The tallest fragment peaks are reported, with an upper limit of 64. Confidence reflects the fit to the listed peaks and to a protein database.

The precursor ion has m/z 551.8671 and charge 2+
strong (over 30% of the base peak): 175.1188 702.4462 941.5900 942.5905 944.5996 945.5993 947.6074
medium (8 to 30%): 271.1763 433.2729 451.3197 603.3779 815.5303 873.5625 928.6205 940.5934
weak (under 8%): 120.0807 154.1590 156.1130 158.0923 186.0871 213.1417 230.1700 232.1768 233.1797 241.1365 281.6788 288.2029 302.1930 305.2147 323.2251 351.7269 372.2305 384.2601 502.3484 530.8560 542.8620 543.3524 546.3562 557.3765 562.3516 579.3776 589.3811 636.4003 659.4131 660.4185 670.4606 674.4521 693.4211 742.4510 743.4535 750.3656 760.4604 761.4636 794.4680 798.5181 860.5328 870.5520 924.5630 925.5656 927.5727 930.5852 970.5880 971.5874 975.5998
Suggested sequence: (tmtpro)-QGLVLLR
How sure: favoured, 65%
Next best: (tmtpro)-QLGVLLR [outside chance, 30%]
Neutral mass: 1101.720 Da
Matched peaks (top candidate):
158.0923,y1-NH3
175.1188,y1
271.1763,y2-NH3
288.2029,y2
305.2147,tag ion
384.2601,y3-NH3
433.2729,b1
542.8620,parent-H2O++
543.3524,parent-NH3++
603.3779,b3
670.4606,y6
674.4521,a4
702.4462,b4
815.5303,b5
928.6205,b6

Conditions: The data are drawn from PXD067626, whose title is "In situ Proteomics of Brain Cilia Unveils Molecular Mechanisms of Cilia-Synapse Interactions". The sample was sourced from Mus musculus. Experimental condition: extract: streptavidin-enriched biotinylated proteins; fraction: fraction 10. Proteins were cut into peptides with trypsin. The method of fragmentation was HCD.